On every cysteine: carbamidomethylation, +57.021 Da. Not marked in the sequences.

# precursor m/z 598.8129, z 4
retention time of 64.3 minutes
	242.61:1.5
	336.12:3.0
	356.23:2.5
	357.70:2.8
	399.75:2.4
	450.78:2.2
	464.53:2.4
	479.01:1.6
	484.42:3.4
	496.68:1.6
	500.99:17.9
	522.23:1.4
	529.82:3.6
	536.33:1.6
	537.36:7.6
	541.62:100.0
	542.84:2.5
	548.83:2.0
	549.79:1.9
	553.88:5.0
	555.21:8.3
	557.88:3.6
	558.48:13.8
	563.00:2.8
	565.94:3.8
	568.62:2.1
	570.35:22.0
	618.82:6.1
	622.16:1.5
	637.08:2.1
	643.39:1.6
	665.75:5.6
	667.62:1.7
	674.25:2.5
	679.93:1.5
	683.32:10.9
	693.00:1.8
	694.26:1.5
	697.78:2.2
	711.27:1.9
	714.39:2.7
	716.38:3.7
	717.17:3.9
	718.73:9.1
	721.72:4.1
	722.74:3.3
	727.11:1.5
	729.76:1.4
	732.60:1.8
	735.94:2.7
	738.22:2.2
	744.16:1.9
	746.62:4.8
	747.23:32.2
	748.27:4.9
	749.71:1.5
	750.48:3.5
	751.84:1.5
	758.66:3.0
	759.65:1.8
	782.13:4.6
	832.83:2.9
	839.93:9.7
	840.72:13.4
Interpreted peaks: [(570.35, "b10-18(2+)"), (683.32, "y10(2+)"), (714.39, "b6"), (718.73, "y11(2+)"), (747.23, "y12(2+)"), (839.93, "y13(2+)")]
Proposed peptides:
1) DDARKKWGAEQVQIWRRSY (0.99)
Elemental formula: C106H162N34O30
Theoretical neutral mass: 2391.2196 Da
Bonds covered: 4 of 18
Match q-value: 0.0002
Protein: Phosphoglycerate mutase (gpm1, P36623)
Position in protein: 105-123
Protein's organism: Schizosaccharomyces pombe
Observed mass: 2391.222 Da

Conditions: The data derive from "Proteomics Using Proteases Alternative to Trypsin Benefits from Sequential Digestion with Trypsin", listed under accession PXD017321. The sample is from Schizosaccharomyces pombe OY26. Run on LTQ Orbitrap Elite, fragmented with CID. Fragment tolerance: 0.5 m/z.